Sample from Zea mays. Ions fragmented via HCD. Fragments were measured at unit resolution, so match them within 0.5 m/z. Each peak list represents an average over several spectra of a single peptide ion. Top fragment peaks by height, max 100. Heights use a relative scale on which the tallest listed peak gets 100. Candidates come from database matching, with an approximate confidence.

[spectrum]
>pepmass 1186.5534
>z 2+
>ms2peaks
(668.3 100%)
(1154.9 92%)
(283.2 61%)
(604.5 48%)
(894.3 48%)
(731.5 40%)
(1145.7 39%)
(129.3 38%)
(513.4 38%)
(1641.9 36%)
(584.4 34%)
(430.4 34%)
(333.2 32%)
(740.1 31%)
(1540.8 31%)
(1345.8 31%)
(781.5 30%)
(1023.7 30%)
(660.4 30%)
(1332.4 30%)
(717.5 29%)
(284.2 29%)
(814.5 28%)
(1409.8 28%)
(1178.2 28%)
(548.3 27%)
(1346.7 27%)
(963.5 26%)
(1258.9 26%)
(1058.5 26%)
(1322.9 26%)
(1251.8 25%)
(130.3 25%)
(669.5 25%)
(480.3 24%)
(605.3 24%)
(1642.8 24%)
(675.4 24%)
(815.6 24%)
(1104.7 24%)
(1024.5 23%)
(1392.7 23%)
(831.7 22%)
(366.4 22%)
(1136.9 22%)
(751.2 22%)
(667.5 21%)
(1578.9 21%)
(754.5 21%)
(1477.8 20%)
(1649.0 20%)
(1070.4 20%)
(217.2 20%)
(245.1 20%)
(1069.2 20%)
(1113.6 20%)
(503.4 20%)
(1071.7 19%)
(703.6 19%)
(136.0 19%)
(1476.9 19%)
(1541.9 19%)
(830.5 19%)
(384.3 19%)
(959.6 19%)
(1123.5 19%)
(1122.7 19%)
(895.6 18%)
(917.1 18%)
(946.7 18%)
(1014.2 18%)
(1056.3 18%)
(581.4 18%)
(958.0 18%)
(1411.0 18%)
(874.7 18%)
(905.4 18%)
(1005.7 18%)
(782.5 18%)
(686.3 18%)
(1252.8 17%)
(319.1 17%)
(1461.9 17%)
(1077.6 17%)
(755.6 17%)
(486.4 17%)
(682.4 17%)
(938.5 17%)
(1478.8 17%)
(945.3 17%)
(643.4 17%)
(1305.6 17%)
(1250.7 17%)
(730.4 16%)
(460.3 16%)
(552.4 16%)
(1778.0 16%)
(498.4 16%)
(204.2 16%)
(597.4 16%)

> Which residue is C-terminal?
K, lysine.

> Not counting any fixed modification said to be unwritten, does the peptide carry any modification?
Yes. To report: oxidation on M19.

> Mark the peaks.
333.2 y3, 480.3 y4, 581.4 y5, 668.3 y6, 781.5 y7, 894.3 y8, 1023.7 y9, 1122.7 y10, 1251.8 y11, 1322.9 y12, 1409.8 y13, 1540.8 y14, 1641.9 y15, 245.1 b2, 430.4 b4, 660.4 b6, 731.5 b7, 963.5 b9, 1250.7 b12, 129.3 y1-18, 1005.7 y9-18, 1392.7 y13-17, 513.4 b5-18, 643.4 b6-17, 814.5 b8-18, 217.2 a2, 503.4 a5, 669.5 y6 13C, 782.5 y7 13C, 1024.5 y9 13C, 1252.8 y11 13C, 1411.0 y13 13C, 1541.9 y14 13C, 1642.8 y15 13C

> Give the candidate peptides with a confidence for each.
FPGQTEATMSAEVELISTM(ox)GEK - very strong, 99%

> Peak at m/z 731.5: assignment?
m/z 731.5, ion b7, the first 7 residues (FPGQTEA), charge 1+.

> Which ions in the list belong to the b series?
b2, b4, b6, b7, b9 and b12.

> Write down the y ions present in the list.
y3, y4, y5, y6, y7, y8, y9, y10, y11, y12, y13, y14 and y15.